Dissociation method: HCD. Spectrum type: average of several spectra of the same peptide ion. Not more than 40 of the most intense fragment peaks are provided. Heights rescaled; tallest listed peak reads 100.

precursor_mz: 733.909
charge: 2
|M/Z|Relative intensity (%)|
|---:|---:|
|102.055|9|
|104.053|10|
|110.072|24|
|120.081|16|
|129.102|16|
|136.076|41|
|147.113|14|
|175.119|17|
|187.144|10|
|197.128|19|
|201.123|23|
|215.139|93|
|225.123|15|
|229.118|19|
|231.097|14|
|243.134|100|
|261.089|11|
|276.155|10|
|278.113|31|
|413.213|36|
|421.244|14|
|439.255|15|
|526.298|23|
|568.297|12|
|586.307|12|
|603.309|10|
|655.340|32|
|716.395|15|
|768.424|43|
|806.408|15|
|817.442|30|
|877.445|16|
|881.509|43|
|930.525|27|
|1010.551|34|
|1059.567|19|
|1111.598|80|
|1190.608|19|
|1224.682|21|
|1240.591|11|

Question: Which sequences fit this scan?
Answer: ELITELIELHEK [confident]

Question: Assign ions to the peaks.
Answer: 147.113: y1, 276.155: y2, 413.213: y3, 526.298: y4, 655.340: y5, 768.424: y6, 881.509: y7, 1010.551: y8, 1111.598: y9, 1224.682: y10, 243.134: b2, 586.307: b5, 129.102: y1-H2O, 225.123: b2-H2O, 439.255: b4-H2O, 568.297: b5-H2O, 102.055: a1, 215.139: a2, 231.097: internal TE, 110.072: Imm-H

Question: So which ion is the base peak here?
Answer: m/z 243.134 is assigned as b2, that is, the first 2 residues (EL), charge 1+.

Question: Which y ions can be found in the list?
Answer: y1, y2, y3, y4, y5, y6, y7, y8, y9 and y10.